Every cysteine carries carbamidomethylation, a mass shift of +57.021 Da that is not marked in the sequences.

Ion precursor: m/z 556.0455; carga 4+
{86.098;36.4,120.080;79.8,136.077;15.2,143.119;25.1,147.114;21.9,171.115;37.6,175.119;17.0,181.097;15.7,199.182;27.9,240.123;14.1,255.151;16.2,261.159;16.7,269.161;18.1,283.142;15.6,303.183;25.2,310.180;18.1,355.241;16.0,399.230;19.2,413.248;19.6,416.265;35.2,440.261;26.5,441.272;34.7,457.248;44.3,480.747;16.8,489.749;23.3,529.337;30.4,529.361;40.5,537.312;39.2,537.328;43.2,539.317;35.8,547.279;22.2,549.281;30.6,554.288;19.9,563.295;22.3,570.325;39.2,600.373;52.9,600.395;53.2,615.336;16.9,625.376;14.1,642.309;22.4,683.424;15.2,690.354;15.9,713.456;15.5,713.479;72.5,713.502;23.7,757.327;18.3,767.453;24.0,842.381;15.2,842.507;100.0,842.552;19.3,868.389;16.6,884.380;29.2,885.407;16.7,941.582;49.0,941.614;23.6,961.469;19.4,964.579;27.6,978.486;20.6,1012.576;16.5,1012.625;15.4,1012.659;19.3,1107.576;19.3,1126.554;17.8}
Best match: AAVVHHFESFPAGSTLIFYK
Confidence: fairly high
Mods: none
Elemental formula: C107H153N25O27
Calculated monoisotopic mass: 2220.1368 Da
Bonds covered: 7 of 19
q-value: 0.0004
Source protein: Torsin-1A-interacting protein 2 (TOR1AIP2, Q8NFQ8)
Residues: 361-380
Organism: Homo sapiens
Residues whose order the peaks leave open: A1-H6, F7-S9, F10-T15
Peak labels: 147.114 (y1 +K), 310.180 (y2 +Y), 457.248 (y3 +F), 570.325 (y4 +I), 683.424 (y5 +L), 615.336 (b6), 978.486 (b9 +FES), 489.749 (b9^2), 767.453 (y6-17), 480.747 (b9-18^2), 537.312 (int(LIFY)), 86.098 (Imm-L/I), 120.080 (Imm-F), 136.077 (Imm-Y)

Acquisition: Sample source (organism): Homo sapiens. Conditions of this sample: strain: TIG-120; material: dermal fibroblast cells. The protease used was trypsin. Analysis was carried out on TripleTOF 5600.